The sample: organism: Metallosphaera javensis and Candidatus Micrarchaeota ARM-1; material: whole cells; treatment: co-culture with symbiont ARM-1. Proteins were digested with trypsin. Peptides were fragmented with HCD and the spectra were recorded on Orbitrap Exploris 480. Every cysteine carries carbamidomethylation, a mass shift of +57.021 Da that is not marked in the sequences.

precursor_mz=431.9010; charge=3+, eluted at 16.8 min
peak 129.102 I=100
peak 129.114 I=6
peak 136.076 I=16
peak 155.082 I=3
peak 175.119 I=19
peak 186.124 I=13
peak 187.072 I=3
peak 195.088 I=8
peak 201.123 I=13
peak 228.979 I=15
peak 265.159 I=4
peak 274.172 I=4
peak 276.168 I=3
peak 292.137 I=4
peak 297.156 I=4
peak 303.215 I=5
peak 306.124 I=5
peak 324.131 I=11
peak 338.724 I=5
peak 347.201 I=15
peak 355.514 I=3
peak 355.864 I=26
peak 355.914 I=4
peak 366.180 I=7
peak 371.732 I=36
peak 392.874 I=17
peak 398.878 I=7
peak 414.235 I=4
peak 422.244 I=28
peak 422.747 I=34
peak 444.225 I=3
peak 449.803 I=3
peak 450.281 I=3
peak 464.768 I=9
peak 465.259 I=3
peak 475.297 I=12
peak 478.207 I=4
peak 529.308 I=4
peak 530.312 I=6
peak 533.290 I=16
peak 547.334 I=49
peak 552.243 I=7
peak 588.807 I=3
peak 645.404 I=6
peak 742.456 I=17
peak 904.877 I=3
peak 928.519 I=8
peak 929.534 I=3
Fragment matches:
y1	175.119
y2	276.168
y3	347.201
y4	475.297
y6	645.404
y7	742.456
y7^2	371.732
y9	928.519
y9^2	464.768
y10^2	533.290
y10^3	355.864
y11^3	398.878
b3	366.180
b5	552.243
y11-H2O^2	588.807
a2	201.123
internal-EHG	324.131
Imm-R	129.114
Best match: VEHGEPGLKATR - near certain, 99%
Formula: C55H92N18O18
Error: -2.0 ppm
Intensity explained: 38%
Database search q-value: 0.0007
Observed mass: 1292.681 Da